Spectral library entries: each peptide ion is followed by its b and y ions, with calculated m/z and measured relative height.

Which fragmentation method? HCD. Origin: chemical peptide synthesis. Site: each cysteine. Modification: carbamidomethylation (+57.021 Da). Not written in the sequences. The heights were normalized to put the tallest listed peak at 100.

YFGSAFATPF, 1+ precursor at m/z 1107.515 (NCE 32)
mz[166.09] = 3 (y1)
mz[263.14] = 100 (y2)
mz[311.14] = 37 (b2)
mz[364.19] = 25 (y3)
mz[368.16] = 24 (b3)
mz[526.23] = 18 (b5)
mz[673.30] = 6 (b6)
mz[744.34] = 5 (b7)
mz[845.38] = 3 (b8)

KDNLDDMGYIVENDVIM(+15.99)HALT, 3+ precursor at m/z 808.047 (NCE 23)
mz[120.07] = 41 (y1)
mz[233.15] = 25 (y2)
mz[441.25] = 24 (y4)
mz[471.26] = 9 (b4)
mz[526.72] = 22 (b9(2+))
mz[583.26] = 35 (b10(2+))
mz[586.28] = 8 (b5)
mz[588.28] = 22 (y5)
mz[629.31] = 6 (y11(2+))
mz[632.80] = 29 (b11(2+))
mz[685.85] = 10 (y12(2+))
mz[697.32] = 10 (b12(2+))
mz[701.37] = 38 (y6)
mz[800.43] = 50 (y7)
mz[811.85] = 10 (b14(2+))
mz[832.35] = 10 (b7)
mz[861.39] = 9 (b15(2+))
mz[889.37] = 42 (b8)
mz[915.46] = 13 (y8)
mz[1052.44] = 100 (b9)
mz[1158.55] = 23 (y10)
mz[1165.52] = 69 (b10)
mz[1257.61] = 10 (y11)
mz[1264.59] = 17 (b11)

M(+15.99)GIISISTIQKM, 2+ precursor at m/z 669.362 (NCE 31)
mz[150.06] = 1 (y1)
mz[205.06] = 31 (b2)
mz[278.15] = 18 (y2)
mz[318.15] = 100 (b3)
mz[406.21] = 11 (y3)
mz[431.23] = 8 (b4)
mz[518.26] = 2 (b5)
mz[519.30] = 5 (y4)
mz[620.34] = 7 (y5)
mz[631.35] = 2 (b6)
mz[707.38] = 19 (y6)
mz[820.46] = 9 (y7)
mz[907.49] = 38 (y8)
mz[1020.58] = 45 (y9)
mz[1133.66] = 2 (y10)
mz[1190.68] = 2 (y11)

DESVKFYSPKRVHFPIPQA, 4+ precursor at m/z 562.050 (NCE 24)
mz[218.11] = 1 (y2)
mz[245.08] = 5 (b2)
mz[315.17] = 8 (y3)
mz[431.18] = 4 (b4)
mz[562.98] = 1 (y14(3+))
mz[574.30] = 3 (b14(3+))
mz[606.65] = 8 (b15(3+))
mz[644.34] = 100 (b16(3+))
mz[672.37] = 1 (y6)
mz[676.69] = 8 (b17(3+))
mz[706.34] = 1 (b6)
mz[710.72] = 1 (y18(3+))
mz[719.38] = 18 (b18(3+))
mz[860.94] = 1 (b14(2+))
mz[966.01] = 2 (b16(2+))

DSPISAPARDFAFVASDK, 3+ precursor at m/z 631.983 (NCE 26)
mz[147.11] = 2 (y1)
mz[203.07] = 6 (b2)
mz[262.14] = 1 (y2)
mz[300.12] = 3 (b3)
mz[349.17] = 1 (y3)
mz[413.20] = 3 (b4)
mz[420.21] = 2 (y4)
mz[500.24] = 1 (b5)
mz[500.24] = 1 (y9(2+))
mz[519.28] = 1 (y5)
mz[613.81] = 1 (y11(2+))
mz[662.34] = 23 (y12(2+))
mz[666.35] = 2 (y6)
mz[697.86] = 19 (y13(2+))
mz[737.38] = 1 (y7)
mz[741.37] = 100 (y14(2+))
mz[797.91] = 21 (y15(2+))
mz[846.44] = 35 (y16(2+))
mz[895.46] = 1 (b9)

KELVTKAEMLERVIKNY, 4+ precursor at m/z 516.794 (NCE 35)
mz[182.08] = 100 (y1)
mz[258.14] = 4 (b2)
mz[296.12] = 11 (y2)
mz[371.23] = 5 (b3)
mz[385.74] = 2 (b7(2+))
mz[389.22] = 1 (y9(3+))
mz[424.22] = 7 (y3)
mz[450.26] = 2 (b8(2+))
mz[461.26] = 1 (y7(2+))
mz[470.30] = 7 (b4)
mz[517.80] = 14 (y8(2+))
mz[532.29] = 7 (y13(3+))
mz[537.30] = 4 (y4)
mz[565.32] = 6 (y14(3+))
mz[571.34] = 4 (b5)
mz[583.32] = 9 (y9(2+))
mz[590.35] = 3 (b15(3+))
mz[603.01] = 9 (y15(3+))
mz[646.02] = 10 (y16(3+))
mz[647.84] = 8 (y10(2+))
mz[683.36] = 17 (y11(2+))
mz[747.41] = 6 (y12(2+))
mz[797.93] = 6 (y13(2+))
mz[820.97] = 5 (b14(2+))
mz[921.52] = 2 (y7)

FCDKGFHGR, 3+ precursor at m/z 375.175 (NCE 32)
mz[175.12] = 54 (y1)
mz[185.10] = 18 (y3(2+))
mz[232.14] = 42 (y2)
mz[287.15] = 5 (y5(2+))
mz[308.11] = 3 (b2)
mz[351.20] = 20 (y6(2+))
mz[369.20] = 38 (y3)
mz[408.71] = 13 (y7(2+))
mz[488.72] = 21 (y8(2+))
mz[516.27] = 21 (y4)
mz[573.29] = 100 (y5)
mz[701.38] = 17 (y6)
mz[816.41] = 6 (y7)

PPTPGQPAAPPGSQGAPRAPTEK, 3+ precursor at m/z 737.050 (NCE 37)
mz[147.11] = 7 (y1)
mz[195.11] = 5 (b2)
mz[273.15] = 2 (y5(2+))
mz[276.16] = 2 (y2)
mz[296.16] = 15 (b3)
mz[399.73] = 2 (y7(2+))
mz[450.23] = 3 (b5)
mz[463.76] = 1 (y9(2+))
mz[474.26] = 4 (y4)
mz[527.79] = 1 (y10(2+))
mz[545.29] = 2 (y5)
mz[571.30] = 2 (y11(2+))
mz[578.29] = 19 (b6)
mz[599.81] = 2 (y12(2+))
mz[648.34] = 19 (y13(2+))
mz[696.87] = 100 (y14(2+))
mz[732.38] = 3 (y15(2+))
mz[746.38] = 12 (b8)
mz[798.45] = 17 (y7)
mz[817.42] = 4 (b9)
mz[869.48] = 2 (y8)
mz[926.51] = 14 (y9)
mz[1054.56] = 3 (y10)
mz[1141.60] = 3 (y11)
mz[1198.62] = 8 (y12)
mz[1295.67] = 23 (y13)
mz[1392.72] = 29 (y14)
mz[1463.76] = 2 (y15)

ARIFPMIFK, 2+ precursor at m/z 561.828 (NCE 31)
mz[147.11] = 42 (y1)
mz[228.15] = 4 (b2)
mz[293.18] = 18 (b5(2+))
mz[294.18] = 70 (y2)
mz[341.23] = 3 (b3)
mz[358.70] = 3 (b6(2+))
mz[407.27] = 8 (y3)
mz[415.24] = 3 (b7(2+))
mz[488.30] = 20 (b4)
mz[538.31] = 1 (y4)
mz[585.35] = 2 (b5)
mz[635.36] = 10 (y5)
mz[716.39] = 90 (b6)
mz[782.43] = 3 (y6)
mz[829.48] = 100 (b7)
mz[895.51] = 5 (y7)
mz[976.54] = 37 (b8)

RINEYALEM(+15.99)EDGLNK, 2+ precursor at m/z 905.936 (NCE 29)
mz[147.11] = 33 (y1)
mz[261.16] = 100 (y2)
mz[374.24] = 11 (y3)
mz[384.24] = 12 (b3)
mz[431.26] = 100 (y4)
mz[513.28] = 28 (b4)
mz[546.29] = 29 (y5)
mz[675.33] = 6 (y6)
mz[676.34] = 29 (b5)
mz[719.32] = 6 (b12(2+))
mz[747.38] = 42 (b6)
mz[822.37] = 17 (y7)
mz[860.46] = 63 (b7)
mz[951.41] = 9 (y8)
mz[989.51] = 65 (b8)
mz[1064.49] = 5 (y9)
mz[1136.54] = 12 (b9)
mz[1265.58] = 14 (b10)
mz[1380.61] = 33 (b11)
mz[1437.63] = 15 (b12)
mz[1550.72] = 12 (b13)